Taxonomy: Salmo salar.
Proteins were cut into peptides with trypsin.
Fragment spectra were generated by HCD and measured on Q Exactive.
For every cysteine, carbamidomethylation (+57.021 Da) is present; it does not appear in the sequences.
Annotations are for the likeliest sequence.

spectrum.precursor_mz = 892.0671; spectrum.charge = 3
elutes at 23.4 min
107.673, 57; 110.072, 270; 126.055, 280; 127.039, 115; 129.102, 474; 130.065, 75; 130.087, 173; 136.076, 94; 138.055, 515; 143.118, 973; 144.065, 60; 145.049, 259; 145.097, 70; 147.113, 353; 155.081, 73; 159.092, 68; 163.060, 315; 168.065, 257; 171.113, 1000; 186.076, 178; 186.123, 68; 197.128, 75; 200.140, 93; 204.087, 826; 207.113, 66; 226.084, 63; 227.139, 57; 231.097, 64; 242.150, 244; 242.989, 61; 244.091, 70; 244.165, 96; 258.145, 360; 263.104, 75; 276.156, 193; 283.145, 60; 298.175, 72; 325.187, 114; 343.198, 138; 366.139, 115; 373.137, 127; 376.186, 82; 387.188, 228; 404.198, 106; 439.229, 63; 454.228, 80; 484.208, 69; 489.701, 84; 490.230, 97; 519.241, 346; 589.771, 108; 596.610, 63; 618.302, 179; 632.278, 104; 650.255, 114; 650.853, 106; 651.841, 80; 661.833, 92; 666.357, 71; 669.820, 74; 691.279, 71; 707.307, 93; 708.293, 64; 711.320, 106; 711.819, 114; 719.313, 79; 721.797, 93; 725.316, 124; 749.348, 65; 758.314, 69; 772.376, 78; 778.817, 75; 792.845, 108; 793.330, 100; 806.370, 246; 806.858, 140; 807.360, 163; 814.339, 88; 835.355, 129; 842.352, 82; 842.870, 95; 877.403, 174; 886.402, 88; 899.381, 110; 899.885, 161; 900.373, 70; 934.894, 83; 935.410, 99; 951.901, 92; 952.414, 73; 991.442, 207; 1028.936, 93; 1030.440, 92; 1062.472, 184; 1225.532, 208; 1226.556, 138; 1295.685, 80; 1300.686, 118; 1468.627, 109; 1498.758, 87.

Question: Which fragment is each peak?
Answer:
mz,ion
147.113,y1 +K
276.156,y2 +E
519.241,y4 +NE
618.302,y5 +V
749.348,y6 +M
806.370,y7 +G
877.403,y8 +A
991.442,y9 +N
1062.472,y10 +A
1225.532,y11 +Y
1468.627,y13 +GW
951.901,y16++ +HCH
835.355,y22+++
171.113,b2 +GL
242.150,b3 +A
343.198,b4 +T
772.376,b8
632.278,b12++
725.316,b13++ +W
806.858,b14++ +Y
899.381,b16++ +AN
934.894,b17++ +A
1028.936,b19++ +GM
129.102,y1-H2O
130.087,y1-NH3
258.145,y2-H2O
387.188,y3-H2O
325.187,b4-H2O
454.228,b5-H2O
143.118,a2
886.402,precursor-NH3+++
186.123,internal GK
231.097,internal TE
244.091,internal NE
373.137,internal NEE
110.072,H immonium
136.076,Y immonium
159.092,W immonium
807.360,b14++ isotope
899.885,b16++ isotope

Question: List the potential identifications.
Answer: GLATEGKDHCHGWYANAGMVNEEK
ID confidence: confident